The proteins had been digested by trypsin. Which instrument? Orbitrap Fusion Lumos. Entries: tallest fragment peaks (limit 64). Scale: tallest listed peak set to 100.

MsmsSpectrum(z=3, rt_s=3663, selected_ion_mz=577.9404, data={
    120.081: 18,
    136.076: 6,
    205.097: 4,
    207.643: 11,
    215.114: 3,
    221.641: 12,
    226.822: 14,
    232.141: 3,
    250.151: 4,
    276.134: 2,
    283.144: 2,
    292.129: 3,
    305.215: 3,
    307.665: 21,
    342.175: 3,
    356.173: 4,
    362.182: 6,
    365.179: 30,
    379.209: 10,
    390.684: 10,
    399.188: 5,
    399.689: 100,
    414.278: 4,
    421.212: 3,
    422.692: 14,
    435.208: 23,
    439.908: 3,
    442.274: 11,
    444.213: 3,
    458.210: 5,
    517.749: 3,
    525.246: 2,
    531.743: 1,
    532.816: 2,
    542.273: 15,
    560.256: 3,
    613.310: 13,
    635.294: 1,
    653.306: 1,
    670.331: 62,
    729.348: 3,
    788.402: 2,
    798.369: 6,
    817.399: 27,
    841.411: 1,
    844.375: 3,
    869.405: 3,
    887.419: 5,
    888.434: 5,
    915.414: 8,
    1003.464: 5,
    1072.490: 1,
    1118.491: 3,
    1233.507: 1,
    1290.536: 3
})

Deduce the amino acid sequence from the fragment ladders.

The precursor sits at m/z 577.9404 with charge 3+, so the neutral mass is 1730.799 Da.

y series read C-terminus first; origin at water plus a proton (19.018):
y2 232.141: +213.123 = a gap that could be G + R, or N + V
y3 379.209: +147.068 = F
y4 542.273: +163.064 = Y
y5 613.310: +71.037 = A
y6 670.331: +57.021 = G
y7 817.399: +147.068 = F
y8 888.434: +71.035 = A
y9 1003.464: +115.030 = a mass that would fit D
y10 1118.491: +115.027 = D
y11 1233.507: +115.016 = D
y12 1290.536: +57.029 = G
Taking the last y ion from MH+ leaves 441.27 = H with the terminal +304.21

Start at 1.007 (a proton) and follow the b series from the N-terminus:
b1 442.274: +441.267 = H with the terminal +304.21
b(n) 729.348: +287.074 = a stretch that the mass alone does not identify
b(n) 844.375: +115.027 = a mass that would fit D
b(n) 915.414: +71.039 = A

The steps fix [TMTpro]-HGDD<gap 115.027>AFGAYF<gap 213.123>, where a mass stands for residues that they leave open.

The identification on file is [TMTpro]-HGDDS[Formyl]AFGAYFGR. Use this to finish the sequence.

S[Formyl] weighs 115.027, for the gap of 115.027.
GR weighs 213.123, for the gap of 213.123.
Its calculated mass is 1730.797 Da, and the precursor gives 1730.799.

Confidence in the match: high
Fragment matches:
- imm. F, 120.08
- imm. Y, 136.08
- int FG, 205.10
- y2-NH3, 215.11
- b1++, 221.64
- y2, 232.14
- b2++, 250.15
- int AFG, 276.13
- int GAY, 292.13
- intact tag, 305.22
- b3++, 307.67
- b4-H2O++, 356.17
- y3-NH3, 362.18
- b4++, 365.18
- y3, 379.21
- a1, 414.28
- b5++, 422.69
- b1, 442.27
- b6++, 458.21
- y4-NH3, 525.25
- b7++, 531.74
- y4, 542.27
- b8++, 560.26
- y5, 613.31
- y6-NH3, 653.31
- y6, 670.33
- b4, 729.35
- y7, 817.40
- b5, 844.38
- a6, 887.42
- y8, 888.43
- b6, 915.41
- y9, 1003.46
- y10, 1118.49
- y11, 1233.51
- y12, 1290.54